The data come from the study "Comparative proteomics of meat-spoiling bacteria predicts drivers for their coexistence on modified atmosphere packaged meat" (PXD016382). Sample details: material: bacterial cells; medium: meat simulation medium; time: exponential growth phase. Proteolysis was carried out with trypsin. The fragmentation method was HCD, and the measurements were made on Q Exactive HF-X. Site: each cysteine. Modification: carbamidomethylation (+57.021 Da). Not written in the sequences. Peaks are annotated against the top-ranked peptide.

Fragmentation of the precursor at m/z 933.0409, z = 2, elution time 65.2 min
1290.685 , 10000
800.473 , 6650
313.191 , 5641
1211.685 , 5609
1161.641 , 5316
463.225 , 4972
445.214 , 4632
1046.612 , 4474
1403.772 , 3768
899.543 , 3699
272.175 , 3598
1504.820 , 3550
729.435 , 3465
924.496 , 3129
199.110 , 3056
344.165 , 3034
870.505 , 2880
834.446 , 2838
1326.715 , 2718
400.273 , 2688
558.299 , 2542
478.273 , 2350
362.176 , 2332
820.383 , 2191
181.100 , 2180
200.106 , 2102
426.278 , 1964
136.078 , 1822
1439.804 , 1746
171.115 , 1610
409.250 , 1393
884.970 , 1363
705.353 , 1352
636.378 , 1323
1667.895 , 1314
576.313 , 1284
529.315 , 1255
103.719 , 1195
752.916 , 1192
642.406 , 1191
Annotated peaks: b2 at 200.106; b3 at 313.191; b4-NH3 at 409.250; b4 at 426.278; b6-H2O at 636.378; y8 at 870.505; y11 at 1211.685; y12 at 1326.715; y13 at 1439.804
Sequences that fit: {"QALILDPMLPVELGEVK": "good"}
Modifications: none
Molecular formula: C85H145N19O25S
Error: +15.7 ppm
Protein match: Cellobiose phosphorylase (MX635_02795, A0AAW8R793)
Residues: 1027-1043
Protein's organism: Carnobacterium divergens
Precursor neutral mass: 1864.067 Da